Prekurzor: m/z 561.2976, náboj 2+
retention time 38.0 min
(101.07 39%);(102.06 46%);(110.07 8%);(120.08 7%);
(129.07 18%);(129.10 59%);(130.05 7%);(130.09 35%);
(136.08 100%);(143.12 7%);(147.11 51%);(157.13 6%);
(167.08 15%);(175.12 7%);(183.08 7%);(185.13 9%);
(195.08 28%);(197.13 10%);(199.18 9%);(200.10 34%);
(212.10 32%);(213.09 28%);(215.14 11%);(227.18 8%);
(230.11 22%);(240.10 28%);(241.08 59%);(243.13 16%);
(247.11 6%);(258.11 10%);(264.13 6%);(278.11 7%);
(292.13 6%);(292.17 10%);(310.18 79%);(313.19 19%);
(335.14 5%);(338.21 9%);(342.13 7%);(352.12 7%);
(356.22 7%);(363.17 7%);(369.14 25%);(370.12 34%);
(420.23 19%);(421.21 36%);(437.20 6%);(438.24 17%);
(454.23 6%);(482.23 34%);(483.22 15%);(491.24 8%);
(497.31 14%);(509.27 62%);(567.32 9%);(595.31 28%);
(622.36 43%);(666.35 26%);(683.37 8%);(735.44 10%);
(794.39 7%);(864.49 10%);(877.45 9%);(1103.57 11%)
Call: QEELLAQYK [0.99]
Error: +3.7 ppm; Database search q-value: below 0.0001; Protein match: C4-type zinc ribbon domain-containing protein (HMPREF9195_02183, A0AA87NQI1); Residues: 37-45
Identified fragments: 102.06 (imm E); 129.10 (y1-H2O); 130.09 (y1-NH3); 136.08 (imm Y); 147.11 (y1); 157.13 (internal LA-CO); 185.13 (internal LA); 199.18 (internal LL-CO); 200.10 (internal AQ); 215.14 (internal EL-CO); 227.18 (internal LL); 230.11 (a2); 240.10 (b2-H2O); 241.08 (b2-NH3); 243.13 (internal EL); 258.11 (b2); 264.13 (internal QY-CO); 292.13 (internal QY); 292.17 (y2-H2O); 310.18 (y2); 313.19 (internal LAQ); 338.21 (internal ELL-H2O); 356.22 (internal ELL); 363.17 (internal AQY); 369.14 (b3-H2O); 370.12 (b3-NH3); 420.23 (y3-H2O); 421.21 (y3-NH3); 438.24 (y3); 482.23 (b4-H2O); 509.27 (y4); 595.31 (b5-H2O); 622.36 (y5); 666.35 (b6-H2O); 735.44 (y6); 864.49 (y7)

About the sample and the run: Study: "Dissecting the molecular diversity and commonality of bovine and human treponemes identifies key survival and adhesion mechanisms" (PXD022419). The sample: material: cell pellet. Protein digestion was performed with trypsin. Measured on Q Exactive.